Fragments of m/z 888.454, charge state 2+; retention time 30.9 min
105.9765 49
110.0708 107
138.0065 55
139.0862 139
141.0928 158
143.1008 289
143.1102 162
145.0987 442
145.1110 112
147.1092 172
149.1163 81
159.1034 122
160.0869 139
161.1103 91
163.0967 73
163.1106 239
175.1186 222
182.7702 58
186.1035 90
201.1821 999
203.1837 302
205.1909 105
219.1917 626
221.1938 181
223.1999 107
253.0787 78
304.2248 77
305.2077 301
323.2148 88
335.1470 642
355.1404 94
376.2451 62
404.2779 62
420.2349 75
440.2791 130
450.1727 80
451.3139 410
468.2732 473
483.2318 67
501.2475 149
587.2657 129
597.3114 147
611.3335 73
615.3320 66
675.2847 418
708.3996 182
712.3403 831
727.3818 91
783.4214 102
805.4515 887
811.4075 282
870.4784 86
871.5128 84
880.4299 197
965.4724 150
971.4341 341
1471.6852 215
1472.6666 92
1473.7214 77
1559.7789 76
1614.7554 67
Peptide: [+304.2054]-YEDVC[+57.0215]PPC[+57.0215]K[+304.2054]
Confidence in the match: 0.99
Other contenders: -
PTMs: an iTRAQ 8-plex tag on the N-terminus, carbamidomethylation on C5, carbamidomethylation on C8 and an iTRAQ 8-plex tag on K9
Molecular formula: C63[13C]14H122N18[15N]2O23S2
Monoisotopic mass: 1774.8844 Da
Explained intensity: 34%
Taxon: Penaeus vannamei
Specificity: one end was not made by the enzyme
Order taken from the database: none
Labelled peaks:
- 451.3139: y1
- 611.3335: y2
- 708.3996: y3
- 805.4515: y4
- 965.4724: y5
- 468.2732: b1
- 597.3114: b2
- 712.3403: b3
- 811.4075: b4
- 971.4341: b5
- 440.2791: a1
- 355.1404: internal C[+57.0215]PP
- 305.2077: intact tag

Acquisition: The sample was sourced from Penaeus vannamei. Sample details: material: hepatopancreas; treatment: white spot syndrome virus infection; time: 12 h post infection. The protease used was trypsin. Tandem mass spectra were obtained on Q Exactive HF.